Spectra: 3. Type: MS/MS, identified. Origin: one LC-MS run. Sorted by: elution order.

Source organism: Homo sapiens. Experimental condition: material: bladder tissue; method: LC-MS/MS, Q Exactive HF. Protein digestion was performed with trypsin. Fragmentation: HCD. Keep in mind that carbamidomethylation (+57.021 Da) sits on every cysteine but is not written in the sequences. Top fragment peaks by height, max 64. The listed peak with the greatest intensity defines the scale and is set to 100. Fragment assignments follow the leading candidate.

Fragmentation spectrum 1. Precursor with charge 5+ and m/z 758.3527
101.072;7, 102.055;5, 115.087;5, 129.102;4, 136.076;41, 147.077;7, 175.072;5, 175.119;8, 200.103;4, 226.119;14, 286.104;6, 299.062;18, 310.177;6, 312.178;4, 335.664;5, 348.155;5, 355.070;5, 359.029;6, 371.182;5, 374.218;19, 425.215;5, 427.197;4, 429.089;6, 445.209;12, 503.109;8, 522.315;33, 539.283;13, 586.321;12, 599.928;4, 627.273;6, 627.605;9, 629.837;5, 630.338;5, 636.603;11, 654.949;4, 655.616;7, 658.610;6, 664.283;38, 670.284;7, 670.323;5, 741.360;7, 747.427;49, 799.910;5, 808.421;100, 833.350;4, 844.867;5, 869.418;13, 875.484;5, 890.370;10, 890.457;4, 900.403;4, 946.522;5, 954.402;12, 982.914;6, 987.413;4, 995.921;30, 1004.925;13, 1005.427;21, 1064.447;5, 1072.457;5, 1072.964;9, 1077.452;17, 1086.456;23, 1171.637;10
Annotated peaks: 101.072 (imm. Q), 102.055 (imm. E), 136.076 (imm. Y), 147.077 (a2), 175.072 (b2), 175.119 (y1), 200.103 (internal-QA), 226.119 (internal-PQ), 286.104 (b3-18), 312.178 (y2), 348.155 (internal-PYS), 374.218 (y6^2), 425.215 (internal-PQAQ), 445.209 (internal-PPYS), 522.315 (y4), 539.283 (y14^3), 586.321 (y10^2), 629.837 (y11^2), 630.338 (y11^2 iso1), 636.603 (b17^3), 670.284 (b18^3), 670.323 (internal-PPYSPQ), 747.427 (y6), 799.910 (y14-17^2), 808.421 (y14^2), 833.350 (b15^2), 875.484 (y7), 890.370 (b16^2), 900.403 (b8), 946.522 (y8), 954.402 (b17^2), 995.921 (b18-18^2), 1004.925 (b18^2), 1005.427 (b18^2 iso1), 1077.452 (b19-18^2), 1086.456 (b19^2), 1171.637 (y10)
Top candidate: SSEPVREDSSGMHHENQTYPPYSPQAQPQPIHR isolated at M+1
Match probability: 90%
Modified residues: none
Chemical formula: C161H240N50O55S
Matched intensity: 73%
Residues whose order the peaks leave open: E3-D8, S9-E15, P20-Y22, P24-Q25, P28-Q29, P30-I31

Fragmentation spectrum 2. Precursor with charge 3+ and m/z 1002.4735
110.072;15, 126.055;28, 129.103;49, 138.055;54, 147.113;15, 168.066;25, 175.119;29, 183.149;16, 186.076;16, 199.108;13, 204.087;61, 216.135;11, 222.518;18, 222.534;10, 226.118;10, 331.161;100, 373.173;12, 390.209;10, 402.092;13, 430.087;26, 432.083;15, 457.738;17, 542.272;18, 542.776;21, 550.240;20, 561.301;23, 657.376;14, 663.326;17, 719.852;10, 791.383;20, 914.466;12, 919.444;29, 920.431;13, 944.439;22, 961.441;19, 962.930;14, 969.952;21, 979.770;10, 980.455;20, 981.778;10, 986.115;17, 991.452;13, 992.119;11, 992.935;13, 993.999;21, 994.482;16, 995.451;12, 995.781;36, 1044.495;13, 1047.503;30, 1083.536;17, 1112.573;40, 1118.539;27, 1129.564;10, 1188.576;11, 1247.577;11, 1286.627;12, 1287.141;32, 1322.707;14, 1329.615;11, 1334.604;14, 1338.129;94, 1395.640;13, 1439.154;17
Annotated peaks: 175.119 (y1), 199.108 (b2-17), 216.135 (b2), 331.161 (b3), 390.209 (y3), 550.240 (y4), 663.326 (y5), 791.383 (y6), 919.444 (y7), 944.439 (b16^2), 961.441 (y16^2), 1047.503 (y8), 1118.539 (y9), 1247.577 (y10), 1329.615 (y22-17^2), 1334.604 (y11), 1338.129 (y22^2), 1395.640 (y23^2), 1439.154 (y24^2)
Top candidate: KSDPEELREPQQSFSEAQQQLCNTR
Match probability: 99%
Modified residues: only the fixed ones
Chemical formula: C123H197N39O47S
Matched intensity: 37%
Residues whose order the peaks leave open: P4-E9, P10-F14, N23-T24

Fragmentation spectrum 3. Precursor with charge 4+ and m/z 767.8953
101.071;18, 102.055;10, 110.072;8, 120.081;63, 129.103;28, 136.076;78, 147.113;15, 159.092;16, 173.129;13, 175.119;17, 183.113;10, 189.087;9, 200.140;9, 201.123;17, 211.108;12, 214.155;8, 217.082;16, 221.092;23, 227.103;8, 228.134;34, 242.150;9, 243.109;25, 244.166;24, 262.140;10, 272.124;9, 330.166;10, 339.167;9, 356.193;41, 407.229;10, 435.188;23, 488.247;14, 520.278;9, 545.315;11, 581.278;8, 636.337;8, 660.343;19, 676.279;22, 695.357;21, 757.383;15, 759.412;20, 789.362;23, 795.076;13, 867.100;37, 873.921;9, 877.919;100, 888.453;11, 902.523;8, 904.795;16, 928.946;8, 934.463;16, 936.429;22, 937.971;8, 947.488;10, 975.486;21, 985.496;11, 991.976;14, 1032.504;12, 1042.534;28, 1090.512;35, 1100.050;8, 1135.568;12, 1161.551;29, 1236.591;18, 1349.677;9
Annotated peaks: 101.071 (imm. Q), 102.055 (imm. E), 175.119 (y1), 200.140 (a2), 211.108 (b2-17), 228.134 (b2), 330.166 (internal-LSE), 339.167 (b3-17), 356.193 (b3), 488.247 (y8^2), 545.315 (y4), 581.278 (y10^2), 660.343 (y5), 695.357 (y18^3), 757.383 (y20^3), 759.412 (y6), 795.076 (y21^3), 867.100 (y23^3), 888.453 (y7), 904.795 (y24^3), 928.946 (y16-17^2), 947.488 (y25^3), 975.486 (y8), 985.496 (y26^3), 1042.534 (y18^2), 1090.512 (y9), 1100.050 (y19^2), 1135.568 (y20^2), 1161.551 (y10)
Top candidate: INQLSELADPLKDELNLADSEVDNQKR isolated at M+1
Match probability: 90%
Modified residues: none
Chemical formula: C129H215N37O49
Matched intensity: 42%
Residues whose order the peaks leave open: S5-E6, P10-L17, N24-K26